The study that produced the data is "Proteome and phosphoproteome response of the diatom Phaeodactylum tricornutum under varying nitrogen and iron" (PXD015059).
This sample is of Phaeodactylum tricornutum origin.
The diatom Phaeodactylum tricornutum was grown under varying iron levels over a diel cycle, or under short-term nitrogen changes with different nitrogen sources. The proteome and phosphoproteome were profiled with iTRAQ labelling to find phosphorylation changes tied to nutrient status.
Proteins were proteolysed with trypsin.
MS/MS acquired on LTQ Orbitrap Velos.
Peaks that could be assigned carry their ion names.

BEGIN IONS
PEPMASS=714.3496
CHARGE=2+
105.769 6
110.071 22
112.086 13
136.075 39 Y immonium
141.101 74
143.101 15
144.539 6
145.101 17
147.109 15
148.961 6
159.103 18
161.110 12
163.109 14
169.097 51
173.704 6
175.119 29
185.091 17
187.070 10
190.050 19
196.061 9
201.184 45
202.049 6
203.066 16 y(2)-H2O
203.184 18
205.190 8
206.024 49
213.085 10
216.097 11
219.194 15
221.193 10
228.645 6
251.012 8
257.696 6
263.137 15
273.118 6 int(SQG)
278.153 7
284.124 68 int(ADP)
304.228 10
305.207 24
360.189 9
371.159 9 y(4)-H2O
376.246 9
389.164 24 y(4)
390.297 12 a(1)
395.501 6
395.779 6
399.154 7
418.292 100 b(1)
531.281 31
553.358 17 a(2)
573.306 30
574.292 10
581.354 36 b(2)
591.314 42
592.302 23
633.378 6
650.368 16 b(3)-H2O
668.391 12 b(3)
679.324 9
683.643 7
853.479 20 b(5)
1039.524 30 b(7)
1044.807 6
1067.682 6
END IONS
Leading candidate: (itraq8)-LYSQGADPADS
Match confidence: near certain
Other candidates: none
PTMs: an iTRAQ 8-plex tag on the N-terminus; Calculated monoisotopic mass: 1426.6883 Da; Intensity explained: 33%; Backbone bonds with an ion: 5 of 10; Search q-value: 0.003; Source protein: Proteasome subunit beta (PHATRDRAFT_19341, B7FVS5); Stretches of unproven order: Q4-G5, A6-D7, P8-S11